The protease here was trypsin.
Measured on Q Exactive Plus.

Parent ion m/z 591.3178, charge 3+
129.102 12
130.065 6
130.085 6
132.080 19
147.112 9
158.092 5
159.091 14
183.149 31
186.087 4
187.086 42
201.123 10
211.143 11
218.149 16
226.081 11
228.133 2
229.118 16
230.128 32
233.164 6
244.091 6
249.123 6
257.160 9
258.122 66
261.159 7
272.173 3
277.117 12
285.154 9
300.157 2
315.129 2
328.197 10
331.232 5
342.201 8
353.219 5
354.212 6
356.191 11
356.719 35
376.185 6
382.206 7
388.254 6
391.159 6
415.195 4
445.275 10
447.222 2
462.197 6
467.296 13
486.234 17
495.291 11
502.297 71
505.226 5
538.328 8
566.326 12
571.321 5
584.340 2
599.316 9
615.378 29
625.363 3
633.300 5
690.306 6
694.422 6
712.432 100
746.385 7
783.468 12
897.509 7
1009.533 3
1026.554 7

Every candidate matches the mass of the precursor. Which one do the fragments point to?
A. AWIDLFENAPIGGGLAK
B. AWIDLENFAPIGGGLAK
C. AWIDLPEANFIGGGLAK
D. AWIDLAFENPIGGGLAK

AWIDLFENAPIGGGLAK (A).

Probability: 99%
Fragment annotation: 129.102: y1-H2O, 130.085: y1-NH3, 147.112: y1, 158.092: int. NA-CO, 159.091: immonium W, 183.149: int. PI-CO, 186.087: int. NA, 201.123: y2-NH3, 211.143: int. PI, 218.149: y2, 226.081: int. EN-H2O, 228.133: int. IGG, 229.118: int. ID, 230.128: a2, 233.164: int. LF-CO, 244.091: int. EN, 249.123: int. FE-CO, 258.122: b2, 261.159: int. LF, 277.117: int. FE, 285.154: int. IGGG, 315.129: int. ENA, 331.232: y3, 342.201: int. IDL, 356.719: y8²⁺, 376.185: int. DLF, 382.206: int. PIGGG, 388.254: y4, 391.159: int. FEN, 415.195: int. WID, 445.275: y5, 462.197: int. FENA, 486.234: b4, 495.291: int. PIGGGL, 502.297: y6, 505.226: int. DLFE, 571.321: a5, 599.316: b5, 615.378: y7, 712.432: y8, 746.385: b6, 783.468: y9, 897.509: y10, 1009.533: y11-NH3, 1026.554: y11